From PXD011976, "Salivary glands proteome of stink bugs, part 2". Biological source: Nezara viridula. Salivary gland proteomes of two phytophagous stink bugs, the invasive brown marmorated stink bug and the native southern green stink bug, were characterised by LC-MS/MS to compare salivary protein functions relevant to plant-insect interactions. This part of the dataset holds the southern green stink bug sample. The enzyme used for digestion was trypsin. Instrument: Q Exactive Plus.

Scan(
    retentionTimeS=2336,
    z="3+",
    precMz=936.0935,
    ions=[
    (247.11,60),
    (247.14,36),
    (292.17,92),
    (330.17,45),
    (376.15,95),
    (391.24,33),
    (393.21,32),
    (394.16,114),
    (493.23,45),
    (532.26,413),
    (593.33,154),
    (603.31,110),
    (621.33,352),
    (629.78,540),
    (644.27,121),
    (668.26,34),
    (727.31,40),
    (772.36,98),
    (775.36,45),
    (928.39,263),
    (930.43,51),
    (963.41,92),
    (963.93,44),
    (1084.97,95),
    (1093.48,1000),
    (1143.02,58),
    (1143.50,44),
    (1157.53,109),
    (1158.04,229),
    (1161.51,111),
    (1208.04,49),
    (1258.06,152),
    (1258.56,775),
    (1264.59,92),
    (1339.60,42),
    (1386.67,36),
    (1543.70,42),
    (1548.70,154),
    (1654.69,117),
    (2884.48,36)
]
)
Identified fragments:
- 532.26: y4+
- 1161.51: y10+
- 1258.56: y11+
- 629.78: y11++
- 1093.48: y19++
- 1143.02: y20++
- 1258.06: y22++
- 1339.60: y23++
- 292.17: b2+
- 393.21: b3+
- 621.33: b5+
- 1264.59: b11+
- 1548.70: b13+
- 1143.50: y10-H2O+
- 1084.97: y19-NH3++
- 603.31: b5-H2O+
- 593.33: a5+
- 930.43: precursor-NH3+++
- 330.17: int. TEV
- 376.15: int. YTE-H2O
- 394.16: int. YTE
- 493.23: int. YTEV
- 644.27: int. PYGPND
Suggested sequence: KYTEVPYGPNDFHPPC[+57.0215]GISDWGNR
Estimated probability: 0.90
Molecular formula: C126H176N34O38S
Monoisotopic mass: 2805.2605 Da
Bond coverage: 9 of 23
Protein: alpha-amylase (NEZAVI_LOCUS2885, A0A9P0EDS8)
Species: Nezara viridula
Order not fixed by the main ion series: P6-D11, F12-H13, P15-D20, W21-R24